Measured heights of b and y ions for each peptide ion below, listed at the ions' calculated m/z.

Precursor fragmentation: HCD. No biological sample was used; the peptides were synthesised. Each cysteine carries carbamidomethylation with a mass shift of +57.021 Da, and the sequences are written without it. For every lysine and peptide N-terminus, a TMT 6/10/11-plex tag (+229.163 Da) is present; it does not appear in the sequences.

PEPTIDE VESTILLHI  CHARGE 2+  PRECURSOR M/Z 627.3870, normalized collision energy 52
269.161	32	y2
329.239	41	b1
458.281	45	b2
545.313	54	b3
646.361	100	b4
759.445	24	b5
872.529	5	b6

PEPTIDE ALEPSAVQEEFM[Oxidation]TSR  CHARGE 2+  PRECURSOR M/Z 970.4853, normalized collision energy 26
175.119	6	y1
262.151	2	y2
301.207	22	b1
363.199	2	y3
414.291	26	b2
510.234	2	y4
543.334	100	b3
640.387	2	b4
657.302	8	y5
699.322	4	y12(2+)
727.419	4	b5
786.345	6	y6
798.456	7	b6
897.524	10	b7
915.388	3	y7
1025.583	5	b8
1043.446	5	y8
1142.515	3	y9
1154.625	8	b9
1213.552	2	y10
1283.668	11	b10
1300.584	2	y11
1397.637	47	y12
1430.736	4	b11
1526.679	10	y13
1577.772	1	b12
1639.763	6	y14
1765.852	1	b14

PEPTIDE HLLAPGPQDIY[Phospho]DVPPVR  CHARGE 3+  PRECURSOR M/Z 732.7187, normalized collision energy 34
175.119	17	y1
234.650	2	y4(2+)
240.660	3	b2(2+)
297.202	8	b3(2+)
332.721	11	b4(2+)
367.229	28	b1
371.240	11	y3
381.247	2	b5(2+)
409.758	7	b6(2+)
458.284	1	b7(2+)
468.293	88	y4
480.313	38	b2
519.755	2	y8(2+)
522.314	2	b8(2+)
567.361	36	y5
579.827	15	b9(2+)
593.397	59	b3
664.434	100	b4
682.388	10	y6
689.824	12	y11(2+)
718.334	2	y12(2+)
761.487	1	b5
766.861	17	y13(2+)
802.379	1	y14(2+)
815.397	2	b12(2+)
818.509	15	b6
925.418	20	y7
1038.502	8	y8
1043.620	2	b8
1153.529	10	y9
1158.647	1	b9
1435.662	2	y12

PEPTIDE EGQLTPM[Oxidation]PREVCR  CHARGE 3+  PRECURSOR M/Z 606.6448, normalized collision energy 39
175.119	48	y1
335.150	5	y2
359.213	19	b1
408.711	33	y6(2+)
416.234	14	b2
434.218	14	y3
544.293	100	b3
563.261	14	y4
657.377	52	b4
758.425	29	b5

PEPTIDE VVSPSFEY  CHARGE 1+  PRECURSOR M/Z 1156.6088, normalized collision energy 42
182.081	1	y1
329.239	100	b1
428.307	42	b2
515.339	19	b3
699.424	4	b5

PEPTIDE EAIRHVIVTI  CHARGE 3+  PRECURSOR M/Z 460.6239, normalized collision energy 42
132.102	31	y1
233.150	26	y2
341.218	3	y6(2+)
350.221	40	b4(2+)
359.213	8	b1
418.751	76	b5(2+)
430.250	11	b2
468.285	100	b6(2+)
511.329	26	y9(2+)
524.827	49	b7(2+)
543.334	9	b3
574.361	6	b8(2+)
699.435	16	b4
836.494	5	b5
935.562	4	b6
1048.646	2	b7

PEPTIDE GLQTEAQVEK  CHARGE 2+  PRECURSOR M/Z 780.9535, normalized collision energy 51
287.192	100	b1
376.276	20	y1
400.276	51	b2
505.318	9	y2
528.334	50	b3
604.387	6	y3
629.382	17	b4
732.445	2	y4
758.425	28	b5
803.482	1	y5
829.462	9	b6
957.520	3	b7

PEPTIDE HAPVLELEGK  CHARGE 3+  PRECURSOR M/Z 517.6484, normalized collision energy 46
184.118	2	b1(2+)
217.152	2	y2(2+)
219.637	10	b2(2+)
268.163	23	b3(2+)
317.697	14	b4(2+)
367.229	48	b1
374.239	1	b5(2+)
376.276	11	y1
433.297	45	y2
438.266	100	b2
535.319	7	b3
562.340	26	y3
634.387	29	b4
675.424	8	y4
747.471	5	b5
804.466	3	y5
876.514	3	b6

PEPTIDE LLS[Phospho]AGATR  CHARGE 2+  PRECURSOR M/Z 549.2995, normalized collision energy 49
175.119	100	y1
276.167	13	y2
343.254	73	b1
347.204	5	y3
404.225	10	y4
456.338	21	b2
475.262	14	y5

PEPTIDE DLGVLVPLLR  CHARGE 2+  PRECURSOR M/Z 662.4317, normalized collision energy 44
175.119	89	y1
288.203	11	y2
345.197	77	b1
401.287	3	y3
458.281	16	b2
498.340	34	y4
515.303	53	b3
597.408	9	y5
614.371	100	b4
710.492	10	y6
727.455	85	b5
809.561	4	y7
826.524	32	b6
866.582	15	y8
923.576	1	b7
979.666	35	y9

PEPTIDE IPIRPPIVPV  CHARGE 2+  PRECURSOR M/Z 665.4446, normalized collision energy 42
215.139	100	y2
314.207	5	y3
343.254	94	b1
403.776	3	b5(2+)
440.307	4	b2
452.303	5	b6(2+)
508.845	17	b7(2+)
553.391	9	b3
558.379	11	b8(2+)
606.905	2	b9(2+)
621.397	24	y6
709.492	7	b4
777.498	3	y7
890.582	2	y8
987.635	79	y9
1016.682	6	b7
1115.750	5	b8

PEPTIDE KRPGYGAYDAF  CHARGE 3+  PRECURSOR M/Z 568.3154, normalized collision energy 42
166.086	100	y1
237.123	13	y2
372.268	9	b2(2+)
449.305	3	b4(2+)
530.837	6	b5(2+)
559.348	39	b6(2+)
587.428	2	b1
594.866	42	b7(2+)
676.398	15	b8(2+)
733.911	97	b9(2+)
743.529	3	b2
1188.725	2	b7